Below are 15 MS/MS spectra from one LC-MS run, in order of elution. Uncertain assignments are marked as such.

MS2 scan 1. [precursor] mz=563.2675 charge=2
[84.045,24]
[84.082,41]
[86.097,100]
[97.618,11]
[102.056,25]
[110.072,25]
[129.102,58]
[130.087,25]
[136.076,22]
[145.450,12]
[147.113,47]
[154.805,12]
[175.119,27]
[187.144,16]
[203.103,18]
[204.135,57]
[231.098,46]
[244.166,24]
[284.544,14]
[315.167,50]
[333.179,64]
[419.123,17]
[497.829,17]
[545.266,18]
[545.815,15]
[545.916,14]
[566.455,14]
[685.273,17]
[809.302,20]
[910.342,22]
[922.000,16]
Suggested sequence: no confident match
Precursor neutral mass: 1124.520 Da

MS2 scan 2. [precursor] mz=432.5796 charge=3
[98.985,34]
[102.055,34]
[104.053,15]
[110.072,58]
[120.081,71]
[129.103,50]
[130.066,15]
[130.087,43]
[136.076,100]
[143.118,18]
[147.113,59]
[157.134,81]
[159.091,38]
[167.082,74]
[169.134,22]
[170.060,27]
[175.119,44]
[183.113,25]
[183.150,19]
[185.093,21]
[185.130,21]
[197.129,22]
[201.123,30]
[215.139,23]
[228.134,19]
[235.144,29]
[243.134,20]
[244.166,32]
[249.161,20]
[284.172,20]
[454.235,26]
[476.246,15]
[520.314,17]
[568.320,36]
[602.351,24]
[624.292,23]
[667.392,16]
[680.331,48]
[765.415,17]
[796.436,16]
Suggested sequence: QVFRAYDRLK (65%); alternatively something unlisted (35%)
Precursor neutral mass: 1294.717 Da
Labelled peaks: 120.081 [imm F] | 129.103 [y1-H2O] | 130.087 [y1-NH3] | 136.076 [imm Y] | 147.113 [y1] | 228.134 [b2] | 602.351 [b5] | 765.415 [b6]

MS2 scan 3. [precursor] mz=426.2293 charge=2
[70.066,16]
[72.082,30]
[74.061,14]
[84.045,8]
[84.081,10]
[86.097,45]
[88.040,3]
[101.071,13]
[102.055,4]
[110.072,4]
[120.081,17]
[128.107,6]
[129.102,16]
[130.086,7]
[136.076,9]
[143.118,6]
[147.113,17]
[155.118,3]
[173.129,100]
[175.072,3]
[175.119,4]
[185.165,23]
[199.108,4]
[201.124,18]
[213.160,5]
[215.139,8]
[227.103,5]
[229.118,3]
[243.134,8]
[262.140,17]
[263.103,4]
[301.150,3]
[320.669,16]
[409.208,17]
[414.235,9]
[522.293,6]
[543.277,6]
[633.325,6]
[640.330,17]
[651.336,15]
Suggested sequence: TVEIFDK (90%)
Chemical formula: C39H62N8O13
Precursor neutral mass: 850.444 Da
Labelled peaks: 72.082 [imm V] | 74.061 [a1] | 84.045 [imm E-H2O] | 84.081 [imm K-NH3] | 86.097 [imm L/I] | 88.040 [imm D] | 102.055 [imm E] | 120.081 [imm F] | 129.102 [y1-H2O] | 130.086 [y1-NH3] | 147.113 [y1] | 173.129 [a2] | 201.124 [b2] | 215.139 [internal EI-CO] | 229.118 [internal VE] | 243.134 [internal EI] | 262.140 [y2] | 263.103 [internal FD] | 409.208 [y3] | 522.293 [y4] | 633.325 [y5-H2O] | 651.336 [y5]

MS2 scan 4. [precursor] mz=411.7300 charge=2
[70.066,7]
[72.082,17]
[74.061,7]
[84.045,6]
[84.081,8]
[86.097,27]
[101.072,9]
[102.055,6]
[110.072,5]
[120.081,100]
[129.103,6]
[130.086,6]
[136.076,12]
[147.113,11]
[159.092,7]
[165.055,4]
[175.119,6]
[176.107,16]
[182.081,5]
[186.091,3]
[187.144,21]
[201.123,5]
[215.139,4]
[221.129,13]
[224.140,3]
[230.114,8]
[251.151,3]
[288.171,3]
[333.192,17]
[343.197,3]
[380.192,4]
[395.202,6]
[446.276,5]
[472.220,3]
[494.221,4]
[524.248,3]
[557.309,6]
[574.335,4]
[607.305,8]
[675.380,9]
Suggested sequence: unidentified
Precursor neutral mass: 821.445 Da

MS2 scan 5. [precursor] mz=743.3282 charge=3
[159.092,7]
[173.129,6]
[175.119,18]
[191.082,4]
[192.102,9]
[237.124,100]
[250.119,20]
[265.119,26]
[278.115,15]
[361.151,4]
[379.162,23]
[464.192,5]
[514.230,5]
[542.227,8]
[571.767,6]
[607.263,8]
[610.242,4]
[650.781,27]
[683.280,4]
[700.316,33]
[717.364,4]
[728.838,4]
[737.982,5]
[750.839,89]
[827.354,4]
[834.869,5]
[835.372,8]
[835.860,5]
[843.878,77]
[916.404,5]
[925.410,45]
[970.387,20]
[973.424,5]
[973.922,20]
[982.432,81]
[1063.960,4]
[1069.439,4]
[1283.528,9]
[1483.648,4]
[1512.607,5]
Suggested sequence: no peptide assigned
Precursor neutral mass: 2226.963 Da

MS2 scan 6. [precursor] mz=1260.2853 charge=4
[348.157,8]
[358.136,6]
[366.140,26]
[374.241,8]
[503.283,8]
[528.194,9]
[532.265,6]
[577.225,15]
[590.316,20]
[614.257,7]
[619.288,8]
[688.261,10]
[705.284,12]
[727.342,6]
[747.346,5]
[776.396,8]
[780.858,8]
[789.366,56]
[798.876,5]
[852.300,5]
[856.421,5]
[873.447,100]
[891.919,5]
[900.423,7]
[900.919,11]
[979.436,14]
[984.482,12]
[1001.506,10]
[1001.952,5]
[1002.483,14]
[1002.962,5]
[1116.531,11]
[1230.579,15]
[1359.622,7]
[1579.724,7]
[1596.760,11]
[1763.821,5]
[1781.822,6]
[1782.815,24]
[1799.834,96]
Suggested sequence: no peptide assigned
Precursor neutral mass: 5037.112 Da

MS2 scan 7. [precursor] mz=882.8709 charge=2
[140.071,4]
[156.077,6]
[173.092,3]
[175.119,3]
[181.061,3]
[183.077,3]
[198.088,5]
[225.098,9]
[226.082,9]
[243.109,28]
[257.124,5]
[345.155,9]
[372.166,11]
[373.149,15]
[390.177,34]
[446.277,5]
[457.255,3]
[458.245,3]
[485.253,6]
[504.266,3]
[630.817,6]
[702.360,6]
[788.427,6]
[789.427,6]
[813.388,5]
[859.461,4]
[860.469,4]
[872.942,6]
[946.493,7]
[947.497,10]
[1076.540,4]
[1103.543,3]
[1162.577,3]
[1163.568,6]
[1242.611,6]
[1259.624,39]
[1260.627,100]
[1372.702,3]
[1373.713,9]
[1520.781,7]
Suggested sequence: unknown
Precursor neutral mass: 1763.727 Da
Part of the spectrum fits: QNFLPSESAGGVELSAR [z=2] - 175.119 [y1] | 243.109 [b2] | 390.177 [b3] | 788.427 [y8] | 859.461 [y9] | 946.493 [y10] | 1162.577 [y12] | 1259.624 [y13] | 1372.702 [y14]

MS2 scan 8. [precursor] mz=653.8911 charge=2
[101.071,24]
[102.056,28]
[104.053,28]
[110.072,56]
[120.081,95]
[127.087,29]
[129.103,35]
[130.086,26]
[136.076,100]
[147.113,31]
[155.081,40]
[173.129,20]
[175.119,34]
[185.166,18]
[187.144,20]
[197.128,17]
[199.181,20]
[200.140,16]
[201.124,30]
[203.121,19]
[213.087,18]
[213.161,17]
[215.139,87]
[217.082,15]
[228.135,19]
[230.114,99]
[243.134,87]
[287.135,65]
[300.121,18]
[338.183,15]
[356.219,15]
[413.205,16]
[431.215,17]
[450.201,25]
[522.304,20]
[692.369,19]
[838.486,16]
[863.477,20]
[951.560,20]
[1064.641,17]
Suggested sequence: no confident match
Precursor neutral mass: 1305.768 Da

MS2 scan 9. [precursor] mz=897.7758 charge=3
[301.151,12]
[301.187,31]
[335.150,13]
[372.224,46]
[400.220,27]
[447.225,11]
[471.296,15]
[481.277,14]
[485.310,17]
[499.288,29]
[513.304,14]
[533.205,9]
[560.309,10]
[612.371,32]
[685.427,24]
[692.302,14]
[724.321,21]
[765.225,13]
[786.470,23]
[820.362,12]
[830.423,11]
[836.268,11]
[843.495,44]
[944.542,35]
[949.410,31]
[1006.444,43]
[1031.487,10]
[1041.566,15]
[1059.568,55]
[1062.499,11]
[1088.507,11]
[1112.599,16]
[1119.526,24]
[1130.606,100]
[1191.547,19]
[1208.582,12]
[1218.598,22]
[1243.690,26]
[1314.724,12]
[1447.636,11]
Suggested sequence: unknown
Precursor neutral mass: 2690.306 Da

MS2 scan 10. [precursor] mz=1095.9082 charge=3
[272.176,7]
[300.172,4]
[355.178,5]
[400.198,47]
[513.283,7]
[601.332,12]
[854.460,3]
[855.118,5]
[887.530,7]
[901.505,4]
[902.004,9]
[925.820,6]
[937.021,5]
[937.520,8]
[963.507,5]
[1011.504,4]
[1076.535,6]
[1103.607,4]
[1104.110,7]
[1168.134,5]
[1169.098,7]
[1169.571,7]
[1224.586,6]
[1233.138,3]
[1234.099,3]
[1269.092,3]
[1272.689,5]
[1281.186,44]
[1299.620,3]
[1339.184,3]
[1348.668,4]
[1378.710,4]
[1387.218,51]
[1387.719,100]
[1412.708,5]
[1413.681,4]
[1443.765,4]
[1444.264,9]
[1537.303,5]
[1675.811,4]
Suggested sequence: no confident match
Precursor neutral mass: 3284.703 Da

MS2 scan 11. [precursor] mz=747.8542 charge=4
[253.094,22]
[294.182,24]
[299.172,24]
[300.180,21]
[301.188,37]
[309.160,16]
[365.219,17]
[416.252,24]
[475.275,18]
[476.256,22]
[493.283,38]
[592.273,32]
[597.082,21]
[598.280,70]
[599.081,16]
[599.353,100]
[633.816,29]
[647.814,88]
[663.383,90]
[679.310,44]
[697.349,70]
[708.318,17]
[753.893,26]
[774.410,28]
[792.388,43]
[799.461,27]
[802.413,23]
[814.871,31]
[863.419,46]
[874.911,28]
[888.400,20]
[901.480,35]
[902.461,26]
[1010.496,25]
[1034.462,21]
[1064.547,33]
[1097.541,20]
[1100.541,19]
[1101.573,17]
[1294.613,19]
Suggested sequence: no reliable match
Precursor neutral mass: 2987.388 Da

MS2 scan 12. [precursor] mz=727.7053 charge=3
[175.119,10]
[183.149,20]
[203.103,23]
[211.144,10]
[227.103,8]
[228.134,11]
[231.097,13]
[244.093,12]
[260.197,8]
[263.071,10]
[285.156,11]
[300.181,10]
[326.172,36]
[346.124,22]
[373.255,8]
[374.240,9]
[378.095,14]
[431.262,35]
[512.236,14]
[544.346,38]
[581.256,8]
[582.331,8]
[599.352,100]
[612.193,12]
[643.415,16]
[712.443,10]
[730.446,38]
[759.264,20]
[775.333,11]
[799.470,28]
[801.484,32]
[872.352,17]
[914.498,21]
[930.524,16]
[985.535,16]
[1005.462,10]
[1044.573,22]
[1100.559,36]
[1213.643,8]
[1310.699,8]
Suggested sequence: not identified
Precursor neutral mass: 2180.094 Da
Part of the spectrum fits: DM(+15.99)DYAFLPIDADSIPEVVR [z=3] - 175.119 [y1] | 263.071 [b2] | 373.255 [y3] | 378.095 [b3] | 599.352 [y5] | 612.193 [b5] | 759.264 [b6] | 799.470 [y7] | 872.352 [b7] | 914.498 [y8] | 985.535 [y9] | 1100.559 [y10] | 1213.643 [y11] | 1310.699 [y12]

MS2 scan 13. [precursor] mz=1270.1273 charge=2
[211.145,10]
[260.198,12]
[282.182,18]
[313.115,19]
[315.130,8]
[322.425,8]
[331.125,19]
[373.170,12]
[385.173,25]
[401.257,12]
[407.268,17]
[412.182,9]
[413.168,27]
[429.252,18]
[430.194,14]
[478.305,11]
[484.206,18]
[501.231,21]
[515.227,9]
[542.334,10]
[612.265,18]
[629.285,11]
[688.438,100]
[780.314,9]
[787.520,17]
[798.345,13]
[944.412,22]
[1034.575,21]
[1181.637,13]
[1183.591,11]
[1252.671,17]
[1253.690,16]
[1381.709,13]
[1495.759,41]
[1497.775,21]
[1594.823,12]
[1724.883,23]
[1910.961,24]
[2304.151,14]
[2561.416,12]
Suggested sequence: no peptide assigned
Precursor neutral mass: 2538.240 Da

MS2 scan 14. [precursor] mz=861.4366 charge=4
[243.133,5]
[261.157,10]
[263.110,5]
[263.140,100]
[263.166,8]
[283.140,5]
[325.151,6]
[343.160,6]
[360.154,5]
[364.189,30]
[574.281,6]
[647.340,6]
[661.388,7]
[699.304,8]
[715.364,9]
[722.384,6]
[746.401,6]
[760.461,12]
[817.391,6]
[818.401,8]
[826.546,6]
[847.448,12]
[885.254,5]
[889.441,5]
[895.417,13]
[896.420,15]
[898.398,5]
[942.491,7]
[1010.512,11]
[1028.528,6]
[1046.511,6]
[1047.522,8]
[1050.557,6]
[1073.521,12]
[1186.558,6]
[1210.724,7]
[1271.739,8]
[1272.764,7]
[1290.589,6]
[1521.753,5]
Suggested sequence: no reliable match
Precursor neutral mass: 3441.717 Da

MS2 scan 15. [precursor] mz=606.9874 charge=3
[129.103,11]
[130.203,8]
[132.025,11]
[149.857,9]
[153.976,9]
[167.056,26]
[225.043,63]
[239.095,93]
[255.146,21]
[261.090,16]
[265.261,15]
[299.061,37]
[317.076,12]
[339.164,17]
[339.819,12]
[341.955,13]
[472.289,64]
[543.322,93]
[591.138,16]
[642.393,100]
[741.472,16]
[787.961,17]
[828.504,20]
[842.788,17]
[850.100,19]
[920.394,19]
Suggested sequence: EGGLMEIFNSVVASLPR (90%)
Chemical formula: C80H131N21O25S
Precursor neutral mass: 1817.940 Da
Labelled peaks: 255.146 [y2-NH3] | 261.090 [internal ME] | 339.164 [b4-H2O] | 472.289 [y4] | 543.322 [y5] | 642.393 [y6] | 741.472 [y7] | 828.504 [y8]

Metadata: The protease here was trypsin. The fragmentation method was HCD.